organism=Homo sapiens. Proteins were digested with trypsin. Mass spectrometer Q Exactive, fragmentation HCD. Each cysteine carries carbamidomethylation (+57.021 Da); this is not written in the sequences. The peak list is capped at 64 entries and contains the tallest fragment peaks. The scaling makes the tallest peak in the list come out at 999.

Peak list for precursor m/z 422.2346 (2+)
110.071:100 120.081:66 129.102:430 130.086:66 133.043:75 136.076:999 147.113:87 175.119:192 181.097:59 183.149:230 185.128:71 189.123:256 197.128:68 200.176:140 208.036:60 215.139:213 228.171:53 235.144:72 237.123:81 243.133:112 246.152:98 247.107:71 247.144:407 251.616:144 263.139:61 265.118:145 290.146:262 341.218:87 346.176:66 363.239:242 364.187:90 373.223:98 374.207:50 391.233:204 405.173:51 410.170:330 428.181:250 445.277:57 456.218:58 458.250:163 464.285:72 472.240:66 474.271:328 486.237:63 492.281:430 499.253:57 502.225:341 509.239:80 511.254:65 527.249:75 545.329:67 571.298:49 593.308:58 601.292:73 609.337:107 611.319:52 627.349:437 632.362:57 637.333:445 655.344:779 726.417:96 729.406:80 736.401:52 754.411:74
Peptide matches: {"KVYTYVA": "90%"}
Mods: none; Elemental formula: C41H62N8O11; Stretches of unproven order: K1-V2
Fragment assignments:
110.071 100 ?
120.081 66 ?
129.102 430 ?
130.086 66 ?
133.043 75 ?
136.076 999 imm Y
147.113 87 ?
175.119 192 ?
181.097 59 ?
183.149 230 ?
185.128 71 ?
189.123 256 y2
197.128 68 ?
200.176 140 a2
208.036 60 ?
215.139 213 ?
228.171 53 b2
235.144 72 internal VY-CO
237.123 81 internal YT-CO
243.133 112 ?
246.152 98 ?
247.107 71 internal YT-H2O
247.144 407 ?
251.616 144 ?
263.139 61 internal VY
265.118 145 internal YT
290.146 262 ?
341.218 87 ?
346.176 66 internal VYT-H2O
363.239 242 a3
364.187 90 internal VYT
373.223 98 b3-H2O
374.207 50 b3-NH3
391.233 204 b3
405.173 51 ?
410.170 330 internal YTY-H2O
428.181 250 internal YTY
445.277 57 ?
456.218 58 ?
458.250 163 ?
464.285 72 a4
472.240 66 ?
474.271 328 b4-H2O
486.237 63 ?
492.281 430 b4
499.253 57 ?
502.225 341 ?
509.239 80 ?
511.254 65 ?
527.249 75 internal VYTY
545.329 67 ?
571.298 49 ?
593.308 58 ?
601.292 73 ?
609.337 107 ?
611.319 52 ?
627.349 437 a5
632.362 57 ?
637.333 445 b5-H2O
655.344 779 b5
726.417 96 a6
729.406 80 ?
736.401 52 b6-H2O
754.411 74 b6